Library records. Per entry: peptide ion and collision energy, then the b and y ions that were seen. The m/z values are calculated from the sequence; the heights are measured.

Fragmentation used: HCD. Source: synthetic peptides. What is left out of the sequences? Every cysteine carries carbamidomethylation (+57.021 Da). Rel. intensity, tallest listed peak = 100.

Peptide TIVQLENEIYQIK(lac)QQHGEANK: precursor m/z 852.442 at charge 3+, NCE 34
147.113 8 y(1)
215.139 100 b(2)
261.156 9 y(2)
314.207 17 b(3)
332.193 10 y(3)
442.266 10 b(4)
461.235 3 y(4)
518.257 24 y(5)
555.350 3 b(5)
556.278 6 y(9)(2+)
655.316 27 y(6)
758.381 13 y(12)(2+)
783.374 11 y(7)
814.923 8 y(13)(2+)
879.444 4 y(14)(2+)
911.433 18 y(8)
927.478 3 b(8)
936.466 7 y(15)(2+)
1000.987 8 y(16)(2+)
1057.529 12 y(17)(2+)
1111.549 50 y(9)
1112.566 32 b(18)(2+)
1121.559 6 y(18)(2+)
1171.093 4 y(19)(2+)
1224.633 27 y(10)
1227.635 4 y(20)(2+)
1352.692 21 y(11)
1515.755 39 y(12)
1628.839 11 y(13)
1757.882 3 y(14)

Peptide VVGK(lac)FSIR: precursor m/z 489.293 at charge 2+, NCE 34
175.119 12 y(1)
199.144 9 b(2)
256.166 1 b(3)
288.203 16 y(2)
361.713 1 y(5)(2+)
375.235 5 y(3)
390.224 1 y(6)(2+)
439.758 1 y(7)(2+)
522.303 20 y(4)
722.420 5 y(5)
779.441 100 y(6)
878.509 18 y(7)

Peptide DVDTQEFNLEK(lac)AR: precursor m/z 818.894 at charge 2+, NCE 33
175.119 29 y(1)
215.103 38 b(2)
246.156 19 y(2)
330.130 20 b(3)
431.177 15 b(4)
446.272 34 y(3)
575.315 39 y(4)
688.278 8 b(6)
688.399 33 y(5)
802.442 63 y(6)
949.510 100 y(7)
1078.553 89 y(8)
1206.611 43 y(9)
1307.659 19 y(10)
1422.686 23 y(11)

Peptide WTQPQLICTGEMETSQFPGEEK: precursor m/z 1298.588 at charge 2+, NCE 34
147.113 6 y(1)
462.219 10 y(4)
559.272 100 y(5)
706.341 17 y(6)
921.431 13 y(8)
1022.479 12 y(9)
1468.626 8 y(13)
1569.674 8 y(14)
1729.704 9 y(15)

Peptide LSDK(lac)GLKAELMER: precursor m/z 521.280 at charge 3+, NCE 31
175.119 13 y(1)
201.123 7 b(2)
218.105 1 y(3)(2+)
274.647 1 y(4)(2+)
304.162 3 y(2)
316.150 2 b(3)
339.168 2 y(5)(2+)
407.737 100 b(7)(2+)
435.202 5 y(3)
438.734 5 y(7)(2+)
507.777 1 b(9)(2+)
523.787 6 y(9)(2+)
548.286 9 y(4)
573.288 4 b(5)
623.845 18 y(10)(2+)
677.329 8 y(5)
681.358 12 y(11)(2+)
686.372 4 b(6)
724.874 55 y(12)(2+)
748.366 14 y(6)
814.467 57 b(7)
876.461 6 y(7)
989.545 1 y(8)
1014.547 1 b(9)
1046.566 4 y(9)
1246.682 1 y(10)

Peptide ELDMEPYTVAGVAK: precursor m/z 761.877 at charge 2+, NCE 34
147.113 11 y(1)
218.150 14 y(2)
243.134 9 b(2)
317.218 4 y(3)
358.161 40 b(3)
374.240 22 y(4)
445.277 30 y(5)
489.201 6 b(4)
544.345 11 y(6)
645.393 13 y(7)
808.456 11 y(8)
905.509 100 y(9)
1034.552 15 y(10)
1165.592 9 y(11)
1280.619 12 y(12)

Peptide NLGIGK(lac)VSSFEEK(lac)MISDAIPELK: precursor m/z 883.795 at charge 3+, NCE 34
147.113 7 y(1)
228.134 15 b(2)
260.197 22 y(2)
285.156 13 b(3)
389.239 4 y(3)
398.240 3 b(4)
486.292 100 y(4)
599.376 6 y(5)
655.377 7 b(6)
670.413 6 y(6)
754.446 9 b(7)
767.393 2 b(13)(2+)
785.440 9 y(7)
872.472 27 y(8)
928.510 2 b(9)
985.556 15 y(9)
1075.578 2 b(10)
1116.597 9 y(10)
1204.621 2 b(11)
1333.663 7 b(12)
1533.780 3 b(13)
1664.820 2 b(14)

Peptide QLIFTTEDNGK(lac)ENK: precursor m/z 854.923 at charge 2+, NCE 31
147.113 18 y(1)
242.150 100 b(2)
261.156 27 y(2)
355.234 71 b(3)
390.198 19 y(3)
502.302 3 b(4)
553.752 1 y(9)(2+)
590.314 6 y(4)
603.350 3 b(5)
647.336 18 y(5)
677.810 2 y(11)(2+)
761.379 22 y(6)
790.894 6 y(13)(2+)
876.406 35 y(7)
948.467 2 b(8)
1005.448 20 y(8)
1106.496 49 y(9)
1207.544 64 y(10)
1354.612 53 y(11)
1448.690 1 b(12)
1467.696 22 y(12)
1562.733 1 b(13)

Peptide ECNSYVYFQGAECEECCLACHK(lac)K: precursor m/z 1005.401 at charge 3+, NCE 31
147.113 33 y(1)
290.081 8 b(2)
347.229 92 y(2)
484.288 96 y(3)
715.356 35 y(5)
976.392 5 y(15)(2+)
1248.499 4 b(10)
1262.524 100 y(19)(2+)
1319.536 48 b(11)